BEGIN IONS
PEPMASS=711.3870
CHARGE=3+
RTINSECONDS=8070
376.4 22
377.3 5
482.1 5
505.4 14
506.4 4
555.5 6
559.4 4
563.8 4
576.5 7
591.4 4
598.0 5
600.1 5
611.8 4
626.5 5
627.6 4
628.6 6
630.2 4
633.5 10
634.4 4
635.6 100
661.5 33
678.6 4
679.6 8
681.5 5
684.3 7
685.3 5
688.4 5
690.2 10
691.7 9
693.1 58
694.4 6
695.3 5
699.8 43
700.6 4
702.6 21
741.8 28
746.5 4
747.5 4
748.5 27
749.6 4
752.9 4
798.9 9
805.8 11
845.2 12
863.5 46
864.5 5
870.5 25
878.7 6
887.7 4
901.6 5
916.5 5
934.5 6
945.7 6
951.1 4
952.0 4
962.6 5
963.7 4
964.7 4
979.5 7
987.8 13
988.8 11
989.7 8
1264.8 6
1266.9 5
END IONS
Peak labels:
505.4 b3
506.4 b3 iso1
576.5 b4
600.1 y11 2+
628.6 y6
633.5 b5
634.4 b5 iso1
635.6 y12 2+
679.6 b12 2+
693.1 y13 2+
741.8 y14-H2O 2+ or y14-NH3 2+
748.5 b6
749.6 b6 iso1
805.8 y16-H2O 2+ or y16-NH3 2+
845.2 b15 2+
863.5 b7
864.5 b7 iso1
901.6 b16 2+
934.5 b8
945.7 y9
951.1 b17 2+
Peptide call: (tmt)-AGFAGDDAPRAVFPSIVGR
Match probability: 99%
Modifications: a TMT 6/10/11-plex tag on the N-terminus
Chemical formula: C93[13C]4H151N26[15N]O27
Precursor error: +0.7 ppm
Share of listed intensity explained: 51%
Bond coverage: 12 of 18
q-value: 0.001
Observed mass: 2131.139 Da
Order not shown by the fragments: A1-F3, P9-R10, A11-V12, P14-S15, G18-R19

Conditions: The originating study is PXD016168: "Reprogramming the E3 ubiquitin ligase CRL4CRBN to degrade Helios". Material from Homo sapiens was analysed. Urea lysis, reduction/alkylation, methanol/chloroform precipitation, LysC/trypsin digestion, TMT 11-plex labelling, high-pH reversed-phase fractionation into 24 pooled fractions; nanoLC 190 min gradient on Orbitrap Fusion Lumos. Conditions of this sample: run type: fraction series; strain: Jurkat; material: cells; health: T-cell acute lymphoblastic leukemia cell line; time: 4 hours; tmt channels: vehicle (DMSO) x3, ALV1 1 µM, ALV2 1 µM; fraction: 14. Peptides were generated by digestion with trypsin. Instrument used: Orbitrap Fusion Lumos. Fragmentation used: CID. Expect fragment mass errors of up to 0.5 m/z.